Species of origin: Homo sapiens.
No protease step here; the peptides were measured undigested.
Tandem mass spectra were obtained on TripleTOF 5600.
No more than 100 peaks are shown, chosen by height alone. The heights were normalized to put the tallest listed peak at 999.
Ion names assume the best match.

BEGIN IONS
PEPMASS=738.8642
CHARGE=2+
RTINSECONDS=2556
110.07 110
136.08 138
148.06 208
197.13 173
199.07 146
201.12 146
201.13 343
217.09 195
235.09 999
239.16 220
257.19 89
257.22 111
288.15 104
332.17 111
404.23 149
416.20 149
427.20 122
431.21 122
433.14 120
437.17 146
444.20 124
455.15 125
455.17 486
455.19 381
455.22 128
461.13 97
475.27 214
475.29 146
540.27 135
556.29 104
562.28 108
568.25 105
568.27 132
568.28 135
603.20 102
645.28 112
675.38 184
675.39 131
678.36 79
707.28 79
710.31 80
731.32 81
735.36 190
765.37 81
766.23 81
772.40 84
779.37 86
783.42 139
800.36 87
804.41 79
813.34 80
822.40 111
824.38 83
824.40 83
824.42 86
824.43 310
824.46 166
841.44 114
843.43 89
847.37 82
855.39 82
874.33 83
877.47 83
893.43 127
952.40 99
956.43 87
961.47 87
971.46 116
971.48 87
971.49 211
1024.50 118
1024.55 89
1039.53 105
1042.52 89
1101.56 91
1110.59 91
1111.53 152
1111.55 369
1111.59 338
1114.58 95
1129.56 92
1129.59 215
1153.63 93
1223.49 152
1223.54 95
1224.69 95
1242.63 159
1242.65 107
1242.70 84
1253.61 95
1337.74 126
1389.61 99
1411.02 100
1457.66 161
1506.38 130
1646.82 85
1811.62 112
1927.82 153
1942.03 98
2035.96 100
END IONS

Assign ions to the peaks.
148.06 (y1+ +E), 235.09 (y2+ +S), 455.22 (y9++), 455.17 (b4+), 568.27 (b5+ +L), 824.42 (b8+ +KGA), 971.48 (b9+ +F), 1042.52 (b10+ +A), 1129.56 (b11+ +S), 1242.63 (b12+ +L), 437.17 (b4-H2O+), 678.36 (b6-H2O+), 735.36 (b7-H2O+), 1024.50 (b10-H2O+), 1111.55 (b11-H2O+), 556.29 (b11-H2O++), 197.13 (a2+), 540.27 (a5+), 1101.56 (a11+), 288.15 (internal-SLS), 404.23 (internal-KGAF)

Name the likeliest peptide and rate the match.
[-17.0265]-QLDDLKGAFASLSE (prob. 0.99)